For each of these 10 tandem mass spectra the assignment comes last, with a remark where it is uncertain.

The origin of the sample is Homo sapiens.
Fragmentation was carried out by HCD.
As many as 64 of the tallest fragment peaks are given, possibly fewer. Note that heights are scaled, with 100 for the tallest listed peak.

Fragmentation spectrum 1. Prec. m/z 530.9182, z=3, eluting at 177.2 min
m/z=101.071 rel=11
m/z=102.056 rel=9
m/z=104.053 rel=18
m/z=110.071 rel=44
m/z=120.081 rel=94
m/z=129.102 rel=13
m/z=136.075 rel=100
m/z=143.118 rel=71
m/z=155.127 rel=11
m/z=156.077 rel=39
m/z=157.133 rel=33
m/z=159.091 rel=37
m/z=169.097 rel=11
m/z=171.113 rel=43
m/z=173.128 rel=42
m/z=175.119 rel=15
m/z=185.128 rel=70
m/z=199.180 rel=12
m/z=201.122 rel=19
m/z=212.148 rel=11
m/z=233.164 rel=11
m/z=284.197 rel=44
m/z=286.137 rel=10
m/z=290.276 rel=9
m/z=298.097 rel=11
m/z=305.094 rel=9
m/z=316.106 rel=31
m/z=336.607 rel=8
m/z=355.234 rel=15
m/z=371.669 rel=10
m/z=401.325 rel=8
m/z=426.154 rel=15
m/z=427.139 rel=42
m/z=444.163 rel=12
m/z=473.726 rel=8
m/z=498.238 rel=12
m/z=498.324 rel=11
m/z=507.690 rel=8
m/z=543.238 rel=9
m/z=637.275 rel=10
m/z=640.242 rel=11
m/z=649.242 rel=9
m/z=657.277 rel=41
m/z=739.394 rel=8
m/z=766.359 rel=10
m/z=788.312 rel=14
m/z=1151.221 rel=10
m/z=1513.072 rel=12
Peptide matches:
#1 GLLALGDYMNVQC(cam)H: 0.99
Theoretical neutral mass: 1589.7330 Da
Precursor mass error: -0.2 ppm
Organism: Homo sapiens
Fragment ions: 101.071 imm(Q), 104.053 imm(M), 110.071 imm(H), 136.075 imm(Y), 143.118 a2, 156.077 y1, 157.133 int. LA-CO, 171.113 b2, 185.128 int. LA, 284.197 b3, 286.137 int. LGD, 298.097 y2-H2O, 316.106 y2, 355.234 b4, 426.154 y3-H2O, 427.139 y3-NH3, 444.163 y3, 543.238 y4, 657.277 y5, 788.312 y6

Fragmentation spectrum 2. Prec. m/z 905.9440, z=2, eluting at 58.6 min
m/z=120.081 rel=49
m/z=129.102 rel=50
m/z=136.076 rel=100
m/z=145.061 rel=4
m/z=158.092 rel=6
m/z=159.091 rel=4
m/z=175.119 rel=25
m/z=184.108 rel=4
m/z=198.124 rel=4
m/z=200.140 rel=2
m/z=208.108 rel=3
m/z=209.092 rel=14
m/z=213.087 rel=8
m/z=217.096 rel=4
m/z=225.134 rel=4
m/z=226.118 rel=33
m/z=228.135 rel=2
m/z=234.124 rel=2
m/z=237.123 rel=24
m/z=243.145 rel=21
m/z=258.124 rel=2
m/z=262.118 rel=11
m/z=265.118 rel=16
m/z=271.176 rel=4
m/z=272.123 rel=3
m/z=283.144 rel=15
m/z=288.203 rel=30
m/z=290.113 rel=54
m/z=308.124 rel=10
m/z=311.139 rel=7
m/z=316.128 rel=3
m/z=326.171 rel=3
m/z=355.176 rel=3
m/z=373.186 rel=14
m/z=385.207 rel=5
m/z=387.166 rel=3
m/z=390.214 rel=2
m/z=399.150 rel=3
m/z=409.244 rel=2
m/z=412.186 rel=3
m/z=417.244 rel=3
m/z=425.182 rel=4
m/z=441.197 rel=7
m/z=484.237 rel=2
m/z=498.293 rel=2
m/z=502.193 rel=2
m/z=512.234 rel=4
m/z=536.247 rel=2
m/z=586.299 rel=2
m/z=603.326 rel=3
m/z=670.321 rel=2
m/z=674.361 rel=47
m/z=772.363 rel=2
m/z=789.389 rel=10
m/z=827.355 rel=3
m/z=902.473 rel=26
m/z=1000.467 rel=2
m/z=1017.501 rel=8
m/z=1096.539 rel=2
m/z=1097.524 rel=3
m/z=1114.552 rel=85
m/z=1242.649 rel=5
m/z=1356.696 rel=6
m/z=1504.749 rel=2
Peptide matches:
#1 (carb)-TYFNKPDIDAWELR: 0.99
Theoretical neutral mass: 1809.8686 Da
Precursor mass error: +2.7 ppm
Organism: Homo sapiens
Fragment ions: 120.081 imm(F), 136.076 imm(Y), 145.061 b1, 158.092 y1-NH3, 159.091 imm(W), 175.119 y1, 213.087 int. PD, 234.124 int. FN-CO, 243.145 int. NK, 258.124 int. AW, 262.118 int. FN, 271.176 y2-NH3, 283.144 int. YF-CO, 288.203 y2, 290.113 b2-H2O, 308.124 b2, 311.139 int. YF, 316.128 int. WE, 326.171 int. PDI, 387.166 int. AWE, 390.214 int. FNK, 417.244 y3, 425.182 int. YFN, 441.197 int. PDID, 502.193 int. DAWE, 512.234 int. PDIDA, 586.299 y4-NH3, 603.326 y4, 674.361 y5, 772.363 y6-NH3, 789.389 y6, 902.473 y7, 1000.467 y8-NH3, 1017.501 y8, 1096.539 y9-H2O, 1097.524 y9-NH3, 1114.552 y9, 1242.649 y10, 1356.696 y11

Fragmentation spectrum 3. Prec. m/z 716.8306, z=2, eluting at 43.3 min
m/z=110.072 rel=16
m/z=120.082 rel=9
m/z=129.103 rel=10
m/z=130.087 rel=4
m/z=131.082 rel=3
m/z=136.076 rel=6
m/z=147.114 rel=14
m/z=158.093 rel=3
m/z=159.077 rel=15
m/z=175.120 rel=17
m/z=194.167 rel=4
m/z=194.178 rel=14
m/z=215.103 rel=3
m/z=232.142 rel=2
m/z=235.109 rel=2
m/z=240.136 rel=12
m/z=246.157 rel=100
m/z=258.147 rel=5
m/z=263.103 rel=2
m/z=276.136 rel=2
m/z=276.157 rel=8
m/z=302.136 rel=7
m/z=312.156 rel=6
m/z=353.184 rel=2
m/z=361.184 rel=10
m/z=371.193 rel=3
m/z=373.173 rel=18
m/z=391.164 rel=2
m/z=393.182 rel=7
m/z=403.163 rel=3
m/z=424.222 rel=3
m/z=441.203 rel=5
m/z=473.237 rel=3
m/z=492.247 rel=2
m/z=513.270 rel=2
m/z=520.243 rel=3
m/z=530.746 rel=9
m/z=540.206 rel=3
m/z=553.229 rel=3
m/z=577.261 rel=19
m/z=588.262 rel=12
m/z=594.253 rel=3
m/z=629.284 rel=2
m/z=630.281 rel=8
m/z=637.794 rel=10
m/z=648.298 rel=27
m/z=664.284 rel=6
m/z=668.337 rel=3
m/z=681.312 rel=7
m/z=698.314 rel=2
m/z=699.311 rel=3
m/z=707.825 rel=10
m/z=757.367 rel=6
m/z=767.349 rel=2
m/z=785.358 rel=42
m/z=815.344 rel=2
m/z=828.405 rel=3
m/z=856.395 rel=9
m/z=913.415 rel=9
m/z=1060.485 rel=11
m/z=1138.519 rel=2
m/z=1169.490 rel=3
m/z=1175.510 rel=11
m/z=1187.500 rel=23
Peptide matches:
#1 ASVDFQHASEDAR: 0.99
Theoretical neutral mass: 1431.6379 Da
Precursor mass error: +6.1 ppm
Organism: Homo sapiens
Fragment ions: 110.072 imm(H), 120.082 imm(F), 131.082 a2, 158.093 y1-NH3, 159.077 b2, 175.120 y1, 215.103 int. VD, 235.109 int. DF-CO, 240.136 b3-H2O, 246.157 y2, 258.147 b3, 263.103 int. DF, 276.136 int. FQ, 302.136 int. SVD, 361.184 y3, 373.173 b4, 391.164 int. DFQ, 393.182 b7^2, 492.247 a5, 520.243 b5, 530.746 y9^2, 577.261 y5, 588.262 y10^2, 594.253 b11^2, 629.284 y11-NH3^2, 637.794 y11^2, 648.298 b6, 681.312 y12^2, 707.825 p-H2O^2, 757.367 a7, 767.349 b7-H2O, 785.358 b7, 828.405 a8, 856.395 b8, 913.415 y8, 1060.485 y9, 1169.490 b11-H2O, 1175.510 y10, 1187.500 b11

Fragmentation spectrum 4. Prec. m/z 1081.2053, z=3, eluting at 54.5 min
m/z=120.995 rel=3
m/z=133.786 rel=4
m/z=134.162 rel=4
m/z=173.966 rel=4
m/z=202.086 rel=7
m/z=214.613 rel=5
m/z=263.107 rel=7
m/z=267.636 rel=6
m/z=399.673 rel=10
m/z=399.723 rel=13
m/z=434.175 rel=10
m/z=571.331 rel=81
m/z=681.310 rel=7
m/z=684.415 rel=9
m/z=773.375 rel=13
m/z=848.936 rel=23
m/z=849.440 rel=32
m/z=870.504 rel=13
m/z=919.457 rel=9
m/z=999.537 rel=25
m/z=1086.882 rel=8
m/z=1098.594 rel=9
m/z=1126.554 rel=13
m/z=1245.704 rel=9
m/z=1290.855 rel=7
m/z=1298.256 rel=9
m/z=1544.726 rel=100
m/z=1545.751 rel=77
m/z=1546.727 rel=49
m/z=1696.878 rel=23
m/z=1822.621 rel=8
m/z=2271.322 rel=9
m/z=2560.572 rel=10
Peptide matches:
#1 (carb)-KEVDEQMLSVQSKNSSYFVEWIPNNVK: 0.60
Fragment ions: 571.331 y5, 684.415 y6, 773.375 b13^2, 848.936 y14^2, 849.440 y14^2 13C, 870.504 y7, 999.537 y8, 1098.594 y9, 1545.751 b13, 1696.878 y14

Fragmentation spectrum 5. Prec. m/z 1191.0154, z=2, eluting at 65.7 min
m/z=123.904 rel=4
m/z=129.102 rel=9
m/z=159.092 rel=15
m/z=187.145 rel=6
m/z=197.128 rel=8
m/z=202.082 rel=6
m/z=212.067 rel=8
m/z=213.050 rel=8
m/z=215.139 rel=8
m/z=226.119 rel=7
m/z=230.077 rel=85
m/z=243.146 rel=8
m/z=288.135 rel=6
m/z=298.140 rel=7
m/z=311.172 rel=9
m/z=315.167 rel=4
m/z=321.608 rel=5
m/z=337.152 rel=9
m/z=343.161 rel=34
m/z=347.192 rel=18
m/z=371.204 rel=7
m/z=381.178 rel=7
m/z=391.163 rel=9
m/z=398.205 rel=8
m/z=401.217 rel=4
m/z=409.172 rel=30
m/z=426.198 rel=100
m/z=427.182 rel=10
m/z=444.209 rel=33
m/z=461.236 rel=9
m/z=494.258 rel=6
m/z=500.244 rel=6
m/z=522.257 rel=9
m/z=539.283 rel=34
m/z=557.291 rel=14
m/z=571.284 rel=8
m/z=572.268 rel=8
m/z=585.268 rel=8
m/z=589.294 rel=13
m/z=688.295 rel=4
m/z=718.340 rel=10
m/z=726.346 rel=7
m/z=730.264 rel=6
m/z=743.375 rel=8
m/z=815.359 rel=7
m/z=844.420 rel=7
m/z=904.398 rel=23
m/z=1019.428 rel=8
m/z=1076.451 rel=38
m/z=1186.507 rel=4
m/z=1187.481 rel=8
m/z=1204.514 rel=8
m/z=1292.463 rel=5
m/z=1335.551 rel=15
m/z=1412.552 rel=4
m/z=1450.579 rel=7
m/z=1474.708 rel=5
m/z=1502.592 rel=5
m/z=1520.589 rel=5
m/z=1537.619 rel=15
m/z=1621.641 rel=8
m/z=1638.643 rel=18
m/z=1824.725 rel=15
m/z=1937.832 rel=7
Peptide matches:
#1 DNLTLWTSDMQGDGEEQNKEA: 0.99
Theoretical neutral mass: 2380.0125 Da
Precursor mass error: +1.6 ppm
Organism: Homo sapiens
Fragment ions: 159.092 imm(W), 187.145 int. LT-CO, 197.128 int. LT-H2O, 202.082 a2, 212.067 b2-H2O, 213.050 b2-NH3, 215.139 int. LT, 230.077 b2, 243.146 int. NK, 288.135 int. WT, 315.167 a3, 343.161 b3, 347.192 y3, 371.204 int. QNK, 401.217 int. TLW, 426.198 b4-H2O, 427.182 b4-NH3, 444.209 b4, 461.236 y4, 500.244 int. EQNK, 539.283 b5-H2O, 557.291 b5, 571.284 y5-H2O, 572.268 y5-NH3, 589.294 y5, 718.340 y6, 726.346 b6-NH3, 743.375 b6, 844.420 b7, 904.398 y8, 1019.428 y9, 1076.451 y10, 1186.507 y11-H2O, 1187.481 y11-NH3, 1204.514 y11, 1335.551 y12, 1450.579 y13, 1520.589 y14-NH3, 1537.619 y14, 1621.641 y15-NH3, 1638.643 y15, 1824.725 y16, 1937.832 y17

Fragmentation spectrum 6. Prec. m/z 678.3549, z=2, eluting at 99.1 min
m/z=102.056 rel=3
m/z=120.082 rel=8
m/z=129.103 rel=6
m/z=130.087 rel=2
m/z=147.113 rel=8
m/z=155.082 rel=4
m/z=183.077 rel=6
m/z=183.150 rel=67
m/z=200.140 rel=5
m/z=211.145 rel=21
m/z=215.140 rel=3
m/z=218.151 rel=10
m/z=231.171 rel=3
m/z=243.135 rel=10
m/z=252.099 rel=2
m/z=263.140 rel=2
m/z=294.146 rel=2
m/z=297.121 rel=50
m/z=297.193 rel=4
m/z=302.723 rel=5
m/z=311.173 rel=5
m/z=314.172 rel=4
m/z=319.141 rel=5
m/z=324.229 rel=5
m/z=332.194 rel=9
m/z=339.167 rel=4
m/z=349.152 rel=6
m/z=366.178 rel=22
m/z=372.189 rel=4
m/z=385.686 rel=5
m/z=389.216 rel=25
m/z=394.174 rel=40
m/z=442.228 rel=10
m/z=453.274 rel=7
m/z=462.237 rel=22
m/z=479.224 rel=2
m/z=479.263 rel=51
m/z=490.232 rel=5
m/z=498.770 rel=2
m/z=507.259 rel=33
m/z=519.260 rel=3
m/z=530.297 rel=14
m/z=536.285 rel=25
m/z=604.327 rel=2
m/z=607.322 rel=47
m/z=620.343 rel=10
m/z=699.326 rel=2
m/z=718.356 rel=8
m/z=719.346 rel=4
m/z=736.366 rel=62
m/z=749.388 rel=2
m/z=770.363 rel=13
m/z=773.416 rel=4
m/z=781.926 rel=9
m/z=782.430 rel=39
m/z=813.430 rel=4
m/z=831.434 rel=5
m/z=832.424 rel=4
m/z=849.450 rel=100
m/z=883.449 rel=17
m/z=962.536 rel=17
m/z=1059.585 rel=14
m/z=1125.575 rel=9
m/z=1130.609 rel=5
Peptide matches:
#1 (pyro)-QANPILEAFGNAK: 0.80
#2 (pyro)-QANPLLEAFGNAK: 0.15
These differ only by I and L, which have the same mass.
Fragment ions (top candidate): 102.056 imm(E), 120.082 imm(F), 129.103 y1-H2O, 130.087 y1-NH3, 147.113 y1, 155.082 a2, 183.077 b2, 183.150 int. PI-CO, 200.140 y2-H2O, 211.145 int. PI, 215.140 int. LE-CO, 218.151 y2, 243.135 int. LE, 297.121 b3, 314.172 int. LEA, 319.141 int. FGN, 324.229 int. PIL, 332.194 y3, 366.178 a4, 372.189 y4-NH3, 389.216 y4, 394.174 b4, 453.274 int. PILE, 479.263 a5, 490.232 b5-NH3, 507.259 b5, 519.260 y5-NH3, 530.297 y10^2, 536.285 y5, 607.322 y6, 620.343 b6, 718.356 y7-H2O, 736.366 y7, 749.388 b7, 831.434 y8-H2O, 832.424 y8-NH3, 849.450 y8, 962.536 y9, 1059.585 y10

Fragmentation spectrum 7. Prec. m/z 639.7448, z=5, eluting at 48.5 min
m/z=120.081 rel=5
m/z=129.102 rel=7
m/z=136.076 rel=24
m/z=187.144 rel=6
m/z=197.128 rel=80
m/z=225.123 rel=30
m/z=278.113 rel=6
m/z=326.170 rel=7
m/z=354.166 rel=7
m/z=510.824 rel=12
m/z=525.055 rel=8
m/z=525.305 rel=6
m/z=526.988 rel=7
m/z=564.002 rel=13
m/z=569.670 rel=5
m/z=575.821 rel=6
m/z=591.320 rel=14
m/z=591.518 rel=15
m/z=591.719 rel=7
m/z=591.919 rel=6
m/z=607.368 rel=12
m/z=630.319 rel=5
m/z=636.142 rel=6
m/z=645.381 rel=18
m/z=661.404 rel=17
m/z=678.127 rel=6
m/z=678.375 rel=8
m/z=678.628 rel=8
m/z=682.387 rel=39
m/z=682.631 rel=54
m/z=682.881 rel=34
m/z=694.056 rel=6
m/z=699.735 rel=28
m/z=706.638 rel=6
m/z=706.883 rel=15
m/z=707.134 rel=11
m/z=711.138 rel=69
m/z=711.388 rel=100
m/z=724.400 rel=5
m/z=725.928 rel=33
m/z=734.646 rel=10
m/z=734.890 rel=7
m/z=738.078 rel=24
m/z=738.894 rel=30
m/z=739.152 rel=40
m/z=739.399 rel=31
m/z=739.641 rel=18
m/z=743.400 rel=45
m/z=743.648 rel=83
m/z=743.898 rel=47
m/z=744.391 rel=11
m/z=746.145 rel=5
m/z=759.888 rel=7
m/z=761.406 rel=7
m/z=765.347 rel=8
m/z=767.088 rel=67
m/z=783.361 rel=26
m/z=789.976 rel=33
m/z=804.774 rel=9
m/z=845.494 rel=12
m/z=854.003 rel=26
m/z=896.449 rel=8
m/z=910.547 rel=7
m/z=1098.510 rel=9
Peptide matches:
#1 (pyro)-QLEDGRTLSDYNIQKESTLHLVLRLRGG: 0.90
Theoretical neutral mass: 3193.6844 Da
Precursor mass error: +1.0 ppm
Fragment ions: 136.076 imm(Y), 197.128 a2, 225.123 b2, 326.170 a3, 354.166 b3, 510.824 y9^2, 526.988 y14^3, 569.670 y15^3, 607.368 y16^3, 636.142 p-H2O^5, 645.381 y17^3, 661.404 y12^2, 699.735 y18^3, 725.928 y13^2, 738.078 y19^3, 765.347 b7-H2O, 767.088 y20^3, 783.361 b7, 789.976 y14^2, 845.494 y15-NH3^2, 854.003 y15^2, 896.449 b8, 910.547 y16^2, 1098.510 b10

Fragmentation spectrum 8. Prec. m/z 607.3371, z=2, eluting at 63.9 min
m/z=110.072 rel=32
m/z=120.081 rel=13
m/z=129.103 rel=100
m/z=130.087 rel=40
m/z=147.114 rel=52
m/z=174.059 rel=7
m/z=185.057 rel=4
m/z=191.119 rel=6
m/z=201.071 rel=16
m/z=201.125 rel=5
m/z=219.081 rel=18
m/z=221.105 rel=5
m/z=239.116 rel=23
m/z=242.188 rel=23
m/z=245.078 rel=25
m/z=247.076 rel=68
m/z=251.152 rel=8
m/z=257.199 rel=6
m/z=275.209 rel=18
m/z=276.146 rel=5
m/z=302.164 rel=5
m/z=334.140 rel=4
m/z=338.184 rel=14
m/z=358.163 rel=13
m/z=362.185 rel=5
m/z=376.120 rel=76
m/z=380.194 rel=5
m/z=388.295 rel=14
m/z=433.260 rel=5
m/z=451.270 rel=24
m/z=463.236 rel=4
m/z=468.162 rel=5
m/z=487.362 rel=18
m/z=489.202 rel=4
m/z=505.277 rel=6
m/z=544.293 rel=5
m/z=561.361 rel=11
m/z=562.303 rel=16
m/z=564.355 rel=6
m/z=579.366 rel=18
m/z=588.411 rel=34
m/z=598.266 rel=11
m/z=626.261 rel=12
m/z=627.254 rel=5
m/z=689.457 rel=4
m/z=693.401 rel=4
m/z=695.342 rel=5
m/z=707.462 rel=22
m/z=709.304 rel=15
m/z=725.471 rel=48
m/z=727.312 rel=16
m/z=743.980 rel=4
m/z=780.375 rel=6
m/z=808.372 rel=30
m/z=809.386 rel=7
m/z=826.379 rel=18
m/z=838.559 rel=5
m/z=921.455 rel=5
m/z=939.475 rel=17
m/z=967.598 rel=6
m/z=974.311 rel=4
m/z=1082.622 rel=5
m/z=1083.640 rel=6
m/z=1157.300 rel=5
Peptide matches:
#1 MDEIHTVLKK: 0.99
Theoretical neutral mass: 1212.6536 Da
Precursor mass error: +4.9 ppm
Organism: Homo sapiens
Fragment ions: 110.072 imm(H), 129.103 y1-H2O, 130.087 y1-NH3, 147.114 y1, 201.125 int. TV, 219.081 a2, 221.105 int. HT-H2O, 239.116 int. HT, 242.188 int. LK, 245.078 int. DE, 247.076 b2, 251.152 int. IH, 257.199 y2-H2O, 275.209 y2, 338.184 int. HTV, 358.163 int. DEI, 362.185 int. EIH-H2O, 376.120 b3, 380.194 int. EIH, 388.295 y3, 451.270 int. IHTV, 487.362 y4, 489.202 b4, 588.411 y5, 598.266 a5, 626.261 b5, 707.462 y6-H2O, 709.304 b6-H2O, 725.471 y6, 727.312 b6, 808.372 b7-H2O, 826.379 b7, 838.559 y7, 921.455 b8-H2O, 939.475 b8, 967.598 y8, 1082.622 y9

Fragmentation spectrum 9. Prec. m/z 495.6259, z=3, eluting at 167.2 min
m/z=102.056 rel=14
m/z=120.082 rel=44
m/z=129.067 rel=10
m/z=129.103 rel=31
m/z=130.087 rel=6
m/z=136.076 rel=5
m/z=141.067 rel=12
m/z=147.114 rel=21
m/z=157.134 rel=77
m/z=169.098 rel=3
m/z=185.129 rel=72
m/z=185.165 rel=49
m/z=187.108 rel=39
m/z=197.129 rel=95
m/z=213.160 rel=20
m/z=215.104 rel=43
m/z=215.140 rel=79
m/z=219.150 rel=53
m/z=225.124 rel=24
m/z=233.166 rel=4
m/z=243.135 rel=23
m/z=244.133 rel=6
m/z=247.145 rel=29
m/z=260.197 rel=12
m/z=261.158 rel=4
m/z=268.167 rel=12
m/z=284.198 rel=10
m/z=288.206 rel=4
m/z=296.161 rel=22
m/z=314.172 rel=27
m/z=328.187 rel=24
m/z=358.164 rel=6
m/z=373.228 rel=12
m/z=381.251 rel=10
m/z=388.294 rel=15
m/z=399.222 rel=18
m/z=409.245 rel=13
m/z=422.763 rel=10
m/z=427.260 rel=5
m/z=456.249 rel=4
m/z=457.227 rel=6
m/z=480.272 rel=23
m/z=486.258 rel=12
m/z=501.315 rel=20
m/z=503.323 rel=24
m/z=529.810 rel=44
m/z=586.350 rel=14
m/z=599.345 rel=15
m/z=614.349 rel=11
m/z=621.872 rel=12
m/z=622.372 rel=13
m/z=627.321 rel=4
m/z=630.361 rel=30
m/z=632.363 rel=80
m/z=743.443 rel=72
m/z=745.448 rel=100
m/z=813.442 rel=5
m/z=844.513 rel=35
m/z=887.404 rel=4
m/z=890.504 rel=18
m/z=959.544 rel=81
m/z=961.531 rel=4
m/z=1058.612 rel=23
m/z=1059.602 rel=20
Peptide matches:
#1 ELALVDVIEDKLK: 0.50
#2 ELALVDVLEDKLK: 0.50
These differ only by I and L, which have the same mass.
Fragment ions (top candidate): 102.056 a1, 129.103 y1-H2O, 130.087 y1-NH3, 147.114 y1, 157.134 int. LA-CO, 185.129 int. LA, 185.165 int. LV-CO, 187.108 int. VD-CO, 213.160 int. LV, 215.104 int. VD, 215.140 a2, 225.124 b2-H2O, 243.135 b2, 260.197 y2, 284.198 int. ALV, 296.161 b3-H2O, 314.172 b3, 328.187 int. LVD, 358.164 int. IED, 373.228 y6^2, 388.294 y3, 399.222 int. ALVD, 409.245 b4-H2O, 422.763 y7^2, 427.260 b4, 457.227 int. DVIE, 480.272 y8^2, 486.258 int. IEDK, 503.323 y4, 529.810 y9^2, 586.350 y10^2, 614.349 y5-H2O, 621.872 y11^2, 622.372 y11^2 13C, 632.363 y5, 745.448 y6, 844.513 y7, 959.544 y8, 1058.612 y9

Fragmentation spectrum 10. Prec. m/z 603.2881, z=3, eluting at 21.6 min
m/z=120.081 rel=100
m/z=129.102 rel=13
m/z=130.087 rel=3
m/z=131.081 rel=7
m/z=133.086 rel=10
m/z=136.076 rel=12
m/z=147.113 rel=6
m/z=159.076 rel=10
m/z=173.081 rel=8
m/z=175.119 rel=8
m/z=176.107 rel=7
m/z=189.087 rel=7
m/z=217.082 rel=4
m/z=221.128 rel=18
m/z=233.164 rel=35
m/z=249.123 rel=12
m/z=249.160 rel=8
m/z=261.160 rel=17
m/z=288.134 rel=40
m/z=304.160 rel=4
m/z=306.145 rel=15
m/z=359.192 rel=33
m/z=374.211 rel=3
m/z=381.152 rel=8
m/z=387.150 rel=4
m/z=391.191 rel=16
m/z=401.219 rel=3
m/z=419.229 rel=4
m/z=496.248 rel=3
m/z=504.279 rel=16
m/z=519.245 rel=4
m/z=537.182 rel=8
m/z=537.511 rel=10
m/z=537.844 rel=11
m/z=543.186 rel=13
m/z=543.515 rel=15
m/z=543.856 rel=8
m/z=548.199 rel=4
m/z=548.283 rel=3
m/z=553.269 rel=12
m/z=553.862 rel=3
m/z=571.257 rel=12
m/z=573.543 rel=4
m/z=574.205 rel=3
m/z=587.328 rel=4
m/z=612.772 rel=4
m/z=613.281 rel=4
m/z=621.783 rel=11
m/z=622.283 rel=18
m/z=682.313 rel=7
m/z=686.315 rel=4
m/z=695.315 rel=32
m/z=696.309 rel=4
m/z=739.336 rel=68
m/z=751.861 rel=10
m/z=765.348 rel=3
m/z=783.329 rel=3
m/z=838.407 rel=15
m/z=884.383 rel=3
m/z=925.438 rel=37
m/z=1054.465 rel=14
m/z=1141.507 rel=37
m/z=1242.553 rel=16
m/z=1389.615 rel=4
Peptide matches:
#1 GTFLFTSESVGEGHPDK: 0.99
Theoretical neutral mass: 1806.8424 Da
Precursor mass error: +0.0 ppm
Organism: Homo sapiens
Fragment ions: 120.081 imm(F), 129.102 y1-H2O, 130.087 y1-NH3, 131.081 a2, 147.113 y1, 159.076 b2, 189.087 int. TS, 217.082 int. SE, 221.128 int. TF-CO, 233.164 int. FL-CO, 249.123 int. TF, 261.160 int. FL, 288.134 b3-H2O, 306.145 b3, 359.192 y3, 381.152 int. GEGH, 401.219 b4-H2O, 419.229 b4, 496.248 y4, 548.283 b5-H2O, 553.269 y5, 571.257 y11^2, 612.772 y12-H2O^2, 621.783 y12^2, 682.313 y6, 686.315 y13-H2O^2, 695.315 y13^2, 739.336 y7, 751.861 y14^2, 838.407 y8, 925.438 y9, 1054.465 y10, 1141.507 y11, 1242.553 y12, 1389.615 y13